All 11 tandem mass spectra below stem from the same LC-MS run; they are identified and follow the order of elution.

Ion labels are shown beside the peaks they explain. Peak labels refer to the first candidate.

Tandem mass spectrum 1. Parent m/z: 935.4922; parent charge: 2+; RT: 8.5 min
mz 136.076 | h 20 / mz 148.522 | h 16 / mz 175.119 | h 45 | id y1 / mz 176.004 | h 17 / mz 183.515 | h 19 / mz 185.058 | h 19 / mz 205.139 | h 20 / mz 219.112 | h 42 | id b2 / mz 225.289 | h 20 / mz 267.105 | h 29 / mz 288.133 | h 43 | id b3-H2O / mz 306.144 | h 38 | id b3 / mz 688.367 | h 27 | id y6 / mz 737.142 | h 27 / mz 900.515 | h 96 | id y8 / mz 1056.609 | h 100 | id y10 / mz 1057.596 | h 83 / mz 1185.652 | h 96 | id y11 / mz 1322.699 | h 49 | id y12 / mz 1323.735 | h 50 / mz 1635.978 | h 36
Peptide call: AFSLEHEGVVLEGEVVR
Probability correct: 0.99
Lower-ranked matches: none in contention
Mass error: +3.5 ppm
Share of listed intensity explained: 60%
Backbone bonds with an ion: 8 of 16

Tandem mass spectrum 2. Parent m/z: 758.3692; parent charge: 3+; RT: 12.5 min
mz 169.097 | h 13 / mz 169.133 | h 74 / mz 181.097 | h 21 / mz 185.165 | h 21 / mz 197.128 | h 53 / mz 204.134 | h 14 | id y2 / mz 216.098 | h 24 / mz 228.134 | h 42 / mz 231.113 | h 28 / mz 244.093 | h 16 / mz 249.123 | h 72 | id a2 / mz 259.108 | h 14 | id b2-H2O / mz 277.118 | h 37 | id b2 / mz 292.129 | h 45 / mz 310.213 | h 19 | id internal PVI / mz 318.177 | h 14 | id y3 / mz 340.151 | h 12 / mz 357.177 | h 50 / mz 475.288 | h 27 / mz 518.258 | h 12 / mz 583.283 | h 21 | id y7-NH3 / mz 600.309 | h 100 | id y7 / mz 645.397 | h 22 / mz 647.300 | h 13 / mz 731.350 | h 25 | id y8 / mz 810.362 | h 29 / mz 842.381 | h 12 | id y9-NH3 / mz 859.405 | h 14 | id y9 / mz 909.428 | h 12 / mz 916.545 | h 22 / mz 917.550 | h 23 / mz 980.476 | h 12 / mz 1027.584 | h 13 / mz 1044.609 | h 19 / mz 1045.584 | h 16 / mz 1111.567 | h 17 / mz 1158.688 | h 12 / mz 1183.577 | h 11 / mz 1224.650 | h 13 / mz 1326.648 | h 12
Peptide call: EFAPVIFDATHSVQMPGGANGK
Probability correct: 0.90
Lower-ranked matches: none in contention
Mass error: -3.9 ppm
Share of listed intensity explained: 33%
Backbone bonds with an ion: 6 of 21
Protein: 2-dehydro-3-deoxyphosphooctonate aldolase (kdsA, P56060)
Taxon: Helicobacter pylori

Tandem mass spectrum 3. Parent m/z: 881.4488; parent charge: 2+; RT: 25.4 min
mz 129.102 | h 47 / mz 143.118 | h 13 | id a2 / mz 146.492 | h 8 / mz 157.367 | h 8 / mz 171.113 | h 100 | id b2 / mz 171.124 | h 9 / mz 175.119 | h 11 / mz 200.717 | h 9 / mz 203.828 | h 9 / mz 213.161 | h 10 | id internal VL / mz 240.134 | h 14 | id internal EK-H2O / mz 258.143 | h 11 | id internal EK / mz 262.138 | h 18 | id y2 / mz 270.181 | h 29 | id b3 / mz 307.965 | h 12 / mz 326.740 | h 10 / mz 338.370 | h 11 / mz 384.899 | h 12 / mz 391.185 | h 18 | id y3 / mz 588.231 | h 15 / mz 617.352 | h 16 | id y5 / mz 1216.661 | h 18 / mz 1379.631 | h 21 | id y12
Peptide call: VAVLDFDNDGVLIEKD
Probability correct: 0.90
Lower-ranked matches: none in contention
Mass error: -0.1 ppm
Share of listed intensity explained: 58%
Backbone bonds with an ion: 6 of 15
Protein: Homoserine kinase (thrB, O25690)
Taxon: Helicobacter pylori

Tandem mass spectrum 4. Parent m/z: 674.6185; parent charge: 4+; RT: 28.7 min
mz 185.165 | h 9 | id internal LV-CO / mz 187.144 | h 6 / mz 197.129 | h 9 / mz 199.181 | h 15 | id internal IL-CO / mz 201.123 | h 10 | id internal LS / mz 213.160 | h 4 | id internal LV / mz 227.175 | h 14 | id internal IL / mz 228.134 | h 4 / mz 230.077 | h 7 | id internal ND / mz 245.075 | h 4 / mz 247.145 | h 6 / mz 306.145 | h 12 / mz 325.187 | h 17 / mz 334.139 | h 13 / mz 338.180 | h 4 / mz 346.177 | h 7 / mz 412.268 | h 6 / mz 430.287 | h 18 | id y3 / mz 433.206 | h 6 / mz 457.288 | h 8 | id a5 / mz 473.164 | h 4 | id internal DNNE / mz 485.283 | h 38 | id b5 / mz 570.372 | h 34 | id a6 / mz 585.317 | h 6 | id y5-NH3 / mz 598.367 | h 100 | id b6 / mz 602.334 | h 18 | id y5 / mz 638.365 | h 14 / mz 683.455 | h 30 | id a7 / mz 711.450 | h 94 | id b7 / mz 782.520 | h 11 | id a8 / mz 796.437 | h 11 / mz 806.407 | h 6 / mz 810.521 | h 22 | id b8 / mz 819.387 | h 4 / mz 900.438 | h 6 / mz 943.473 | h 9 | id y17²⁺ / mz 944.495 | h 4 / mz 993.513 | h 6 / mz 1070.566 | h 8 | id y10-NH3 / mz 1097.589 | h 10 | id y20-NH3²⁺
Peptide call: RLGSAILVNDNNELVGILSDGDVRR
Probability correct: 0.90
Lower-ranked matches: none in contention
Mass error: +1.3 ppm
Share of listed intensity explained: 77%
Backbone bonds with an ion: 6 of 24

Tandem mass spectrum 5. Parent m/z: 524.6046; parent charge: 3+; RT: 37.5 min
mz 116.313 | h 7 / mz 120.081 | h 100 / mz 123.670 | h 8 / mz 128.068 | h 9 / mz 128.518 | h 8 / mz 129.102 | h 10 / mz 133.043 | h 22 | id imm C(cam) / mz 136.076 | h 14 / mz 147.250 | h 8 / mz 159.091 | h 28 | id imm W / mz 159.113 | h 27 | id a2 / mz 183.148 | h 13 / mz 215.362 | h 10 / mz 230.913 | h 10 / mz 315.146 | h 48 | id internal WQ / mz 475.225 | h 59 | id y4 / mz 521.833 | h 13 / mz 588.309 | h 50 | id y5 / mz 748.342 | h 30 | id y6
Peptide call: SVWQIPIC(+57.02)IGNER
Probability correct: 0.90
Lower-ranked matches: none in contention
Mass error: -0.4 ppm
Share of listed intensity explained: 56%
Backbone bonds with an ion: 3 of 12

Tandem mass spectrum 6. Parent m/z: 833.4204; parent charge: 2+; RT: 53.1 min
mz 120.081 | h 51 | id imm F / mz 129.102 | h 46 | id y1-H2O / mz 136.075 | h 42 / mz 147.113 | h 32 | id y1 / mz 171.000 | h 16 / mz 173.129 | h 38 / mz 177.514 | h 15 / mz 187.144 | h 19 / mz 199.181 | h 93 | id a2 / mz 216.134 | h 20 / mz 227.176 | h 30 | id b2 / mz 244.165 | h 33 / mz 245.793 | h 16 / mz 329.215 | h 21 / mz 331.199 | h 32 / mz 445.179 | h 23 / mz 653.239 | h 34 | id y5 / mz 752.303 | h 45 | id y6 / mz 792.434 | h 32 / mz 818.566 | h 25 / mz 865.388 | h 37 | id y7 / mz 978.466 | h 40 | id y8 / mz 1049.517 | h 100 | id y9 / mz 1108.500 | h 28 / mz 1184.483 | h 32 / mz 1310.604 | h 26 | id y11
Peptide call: ILENFALLVC(+57.02)GC(+57.02)EK
Probability correct: 0.99
Lower-ranked matches: none in contention
Mass error: -0.2 ppm
Share of listed intensity explained: 58%
Backbone bonds with an ion: 8 of 13
Protein: GMP synthase [glutamine-hydrolyzing] (guaA, O25165)
Taxon: Helicobacter pylori

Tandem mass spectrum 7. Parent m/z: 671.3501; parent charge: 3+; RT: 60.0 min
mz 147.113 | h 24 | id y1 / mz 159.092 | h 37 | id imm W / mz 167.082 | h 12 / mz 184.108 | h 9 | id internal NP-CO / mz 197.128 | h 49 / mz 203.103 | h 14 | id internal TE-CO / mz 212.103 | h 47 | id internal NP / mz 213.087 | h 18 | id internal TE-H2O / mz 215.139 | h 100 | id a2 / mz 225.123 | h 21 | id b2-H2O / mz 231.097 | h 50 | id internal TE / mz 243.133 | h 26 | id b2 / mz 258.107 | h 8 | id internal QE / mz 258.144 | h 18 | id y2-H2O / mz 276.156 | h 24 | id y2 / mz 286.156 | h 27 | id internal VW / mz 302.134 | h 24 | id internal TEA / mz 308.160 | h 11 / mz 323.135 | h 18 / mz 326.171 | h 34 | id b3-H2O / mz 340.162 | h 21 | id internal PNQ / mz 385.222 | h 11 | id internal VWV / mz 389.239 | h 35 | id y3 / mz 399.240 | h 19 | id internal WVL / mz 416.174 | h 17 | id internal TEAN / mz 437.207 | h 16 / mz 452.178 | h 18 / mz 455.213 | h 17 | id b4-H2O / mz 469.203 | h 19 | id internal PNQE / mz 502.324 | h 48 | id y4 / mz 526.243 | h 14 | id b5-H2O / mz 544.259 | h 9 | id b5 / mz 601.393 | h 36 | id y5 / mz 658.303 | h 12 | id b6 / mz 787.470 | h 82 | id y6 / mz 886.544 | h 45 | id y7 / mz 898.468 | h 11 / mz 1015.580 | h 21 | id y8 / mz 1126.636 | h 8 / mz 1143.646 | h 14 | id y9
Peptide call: EITEANPNQEVWVLLEK
Probability correct: 0.99
Lower-ranked matches: none in contention
Mass error: +1.1 ppm
Share of listed intensity explained: 86%
Backbone bonds with an ion: 12 of 16
Protein: Alanine--tRNA ligase (alaS, Q9ZJY5)
Taxon: Helicobacter pylori

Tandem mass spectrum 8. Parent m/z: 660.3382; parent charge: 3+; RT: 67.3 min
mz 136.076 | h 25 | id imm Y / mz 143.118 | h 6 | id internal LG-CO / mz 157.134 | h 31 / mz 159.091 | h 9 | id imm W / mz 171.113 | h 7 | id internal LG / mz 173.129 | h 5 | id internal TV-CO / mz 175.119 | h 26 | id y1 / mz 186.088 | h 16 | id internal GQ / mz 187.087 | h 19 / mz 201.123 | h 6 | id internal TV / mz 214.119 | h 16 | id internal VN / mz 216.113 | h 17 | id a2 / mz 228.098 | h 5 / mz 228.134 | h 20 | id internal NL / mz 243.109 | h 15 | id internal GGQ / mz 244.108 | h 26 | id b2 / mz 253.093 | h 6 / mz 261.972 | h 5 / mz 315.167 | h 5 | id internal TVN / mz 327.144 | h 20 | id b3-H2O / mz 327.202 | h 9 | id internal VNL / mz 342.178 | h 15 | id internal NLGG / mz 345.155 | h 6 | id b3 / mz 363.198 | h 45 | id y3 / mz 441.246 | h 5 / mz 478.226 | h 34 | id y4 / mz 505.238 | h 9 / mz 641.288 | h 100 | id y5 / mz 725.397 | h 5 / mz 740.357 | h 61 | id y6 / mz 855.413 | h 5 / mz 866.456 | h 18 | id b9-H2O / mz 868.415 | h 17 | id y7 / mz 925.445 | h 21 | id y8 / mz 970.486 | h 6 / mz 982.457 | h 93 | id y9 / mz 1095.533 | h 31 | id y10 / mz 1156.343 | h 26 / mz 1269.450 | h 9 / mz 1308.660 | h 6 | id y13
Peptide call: GWTVNLGGVLGGQVYDSTR
Probability correct: 0.99
Lower-ranked matches: none in contention
Mass error: +1.0 ppm
Share of listed intensity explained: 84%
Backbone bonds with an ion: 12 of 18

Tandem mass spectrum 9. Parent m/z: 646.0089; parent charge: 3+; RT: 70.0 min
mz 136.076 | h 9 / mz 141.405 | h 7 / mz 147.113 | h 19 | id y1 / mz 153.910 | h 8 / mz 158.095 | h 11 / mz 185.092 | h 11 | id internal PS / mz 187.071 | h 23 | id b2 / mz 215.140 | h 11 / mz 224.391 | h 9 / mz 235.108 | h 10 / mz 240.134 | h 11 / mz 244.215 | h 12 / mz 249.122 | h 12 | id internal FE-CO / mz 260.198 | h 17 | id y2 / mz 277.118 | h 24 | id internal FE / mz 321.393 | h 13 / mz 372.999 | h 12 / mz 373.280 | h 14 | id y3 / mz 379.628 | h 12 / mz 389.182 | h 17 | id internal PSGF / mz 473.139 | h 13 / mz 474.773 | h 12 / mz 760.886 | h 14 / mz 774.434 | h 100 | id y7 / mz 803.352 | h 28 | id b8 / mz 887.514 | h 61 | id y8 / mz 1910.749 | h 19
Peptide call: EGVFEPSGFVLGQSELLK
Probability correct: 0.90
Lower-ranked matches: none in contention
Mass error: +3.1 ppm
Share of listed intensity explained: 64%
Backbone bonds with an ion: 7 of 17
Protein: 1-deoxy-D-xylulose-5-phosphate synthase (dxs, O25121)
Taxon: Helicobacter pylori

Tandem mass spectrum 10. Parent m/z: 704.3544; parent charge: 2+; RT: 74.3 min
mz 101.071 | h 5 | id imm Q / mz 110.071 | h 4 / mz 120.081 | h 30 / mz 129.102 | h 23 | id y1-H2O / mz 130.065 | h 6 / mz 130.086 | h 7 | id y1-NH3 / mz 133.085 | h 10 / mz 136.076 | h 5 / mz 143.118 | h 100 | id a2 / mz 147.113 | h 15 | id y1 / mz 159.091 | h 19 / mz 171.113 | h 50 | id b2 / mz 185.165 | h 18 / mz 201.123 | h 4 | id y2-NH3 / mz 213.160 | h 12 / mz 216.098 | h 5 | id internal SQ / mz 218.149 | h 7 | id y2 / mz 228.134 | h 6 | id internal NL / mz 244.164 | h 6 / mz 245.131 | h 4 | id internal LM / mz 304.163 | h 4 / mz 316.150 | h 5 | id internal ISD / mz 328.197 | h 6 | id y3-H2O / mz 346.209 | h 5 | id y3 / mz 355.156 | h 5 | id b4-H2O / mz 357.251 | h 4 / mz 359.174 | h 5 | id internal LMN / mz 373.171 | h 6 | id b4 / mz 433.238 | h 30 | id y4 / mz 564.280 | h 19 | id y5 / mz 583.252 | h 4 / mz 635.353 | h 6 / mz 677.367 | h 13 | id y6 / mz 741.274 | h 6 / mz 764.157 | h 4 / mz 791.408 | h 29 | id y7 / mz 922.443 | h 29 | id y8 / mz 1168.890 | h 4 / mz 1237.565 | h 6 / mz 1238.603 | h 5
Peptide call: GISDLMNLMSQAK
Probability correct: 0.99
Lower-ranked matches: none in contention
Mass error: +3.2 ppm
Share of listed intensity explained: 71%
Backbone bonds with an ion: 10 of 12
Protein: Signal recognition particle protein (ffh, P56005)
Taxon: Helicobacter pylori

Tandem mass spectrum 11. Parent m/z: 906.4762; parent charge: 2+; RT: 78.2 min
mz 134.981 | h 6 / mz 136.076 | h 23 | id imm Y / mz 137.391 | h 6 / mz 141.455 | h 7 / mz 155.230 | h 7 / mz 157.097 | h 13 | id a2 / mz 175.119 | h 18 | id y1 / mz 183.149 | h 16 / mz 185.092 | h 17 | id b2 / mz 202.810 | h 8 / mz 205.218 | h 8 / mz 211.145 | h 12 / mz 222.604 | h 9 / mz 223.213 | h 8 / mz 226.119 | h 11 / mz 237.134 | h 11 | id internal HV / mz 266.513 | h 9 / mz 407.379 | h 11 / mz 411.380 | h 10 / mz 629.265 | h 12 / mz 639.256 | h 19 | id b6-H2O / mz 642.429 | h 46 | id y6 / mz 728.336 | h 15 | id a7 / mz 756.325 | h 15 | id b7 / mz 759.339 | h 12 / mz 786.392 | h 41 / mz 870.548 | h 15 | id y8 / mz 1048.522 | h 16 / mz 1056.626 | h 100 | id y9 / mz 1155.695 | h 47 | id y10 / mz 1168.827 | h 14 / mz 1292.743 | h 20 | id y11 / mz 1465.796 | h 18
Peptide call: SPYGDHVWLDIAILGR
Probability correct: 0.90
Lower-ranked matches: none in contention
Mass error: +0.7 ppm
Share of listed intensity explained: 60%
Backbone bonds with an ion: 7 of 15
Protein: Fumarate reductase flavoprotein subunit (frdA, O06913)
Taxon: Helicobacter pylori

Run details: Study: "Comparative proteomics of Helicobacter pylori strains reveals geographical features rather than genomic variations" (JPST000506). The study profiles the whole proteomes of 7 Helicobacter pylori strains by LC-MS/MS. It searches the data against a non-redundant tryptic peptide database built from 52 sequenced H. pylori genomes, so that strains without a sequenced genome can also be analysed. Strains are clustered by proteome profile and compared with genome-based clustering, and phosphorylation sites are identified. Sample conditions: organism: Helicobacter pylori. The peptides come from proteins digested with trypsin.